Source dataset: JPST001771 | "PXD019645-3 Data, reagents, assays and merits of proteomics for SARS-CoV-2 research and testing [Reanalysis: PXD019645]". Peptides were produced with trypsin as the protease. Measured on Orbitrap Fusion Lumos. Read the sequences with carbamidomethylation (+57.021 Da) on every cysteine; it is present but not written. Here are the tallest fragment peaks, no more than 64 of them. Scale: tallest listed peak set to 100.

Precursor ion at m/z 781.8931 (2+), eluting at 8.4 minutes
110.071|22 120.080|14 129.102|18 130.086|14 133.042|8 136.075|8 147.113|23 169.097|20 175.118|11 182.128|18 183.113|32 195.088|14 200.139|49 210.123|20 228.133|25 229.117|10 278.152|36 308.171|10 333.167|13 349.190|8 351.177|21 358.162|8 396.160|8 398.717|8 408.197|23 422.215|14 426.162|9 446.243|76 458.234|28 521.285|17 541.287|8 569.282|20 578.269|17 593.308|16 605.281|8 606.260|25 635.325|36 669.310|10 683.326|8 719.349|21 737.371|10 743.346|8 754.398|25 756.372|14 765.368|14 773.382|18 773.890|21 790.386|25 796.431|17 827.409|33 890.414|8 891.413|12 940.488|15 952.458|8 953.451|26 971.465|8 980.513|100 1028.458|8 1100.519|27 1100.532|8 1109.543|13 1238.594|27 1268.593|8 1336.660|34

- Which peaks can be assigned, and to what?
  147.113 (y1) | 278.152 (y2) | 349.190 (y3) | 446.243 (y4) | 593.308 (y5) | 756.372 (y6) | 827.409 (y7) | 940.488 (y8) | 228.133 (b2) | 129.102 (y1-H2O) | 130.086 (y1-NH3) | 210.123 (b2-H2O) | 605.281 (b6-H2O) | 606.260 (b6-NH3) | 719.349 (b7-NH3) | 790.386 (b8-NH3) | 952.458 (b9-H2O) | 953.451 (b9-NH3) | 1100.519 (b10-NH3) | 1268.593 (b12-NH3) | 200.139 (a2) | 773.382 (precursor-NH3++) | 169.097 (internal-PA) | 195.088 (internal-GH) | 308.171 (internal-GHI) | 396.160 (internal-SNGH) | 422.215 (internal-NGHI) | 110.071 (imm. H) | 120.080 (imm. F) | 136.075 (imm. Y)

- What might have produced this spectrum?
  1. QVSNGHIAYFPAMK (0.99)

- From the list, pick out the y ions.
  y1, y2, y3, y4, y5, y6, y7 and y8.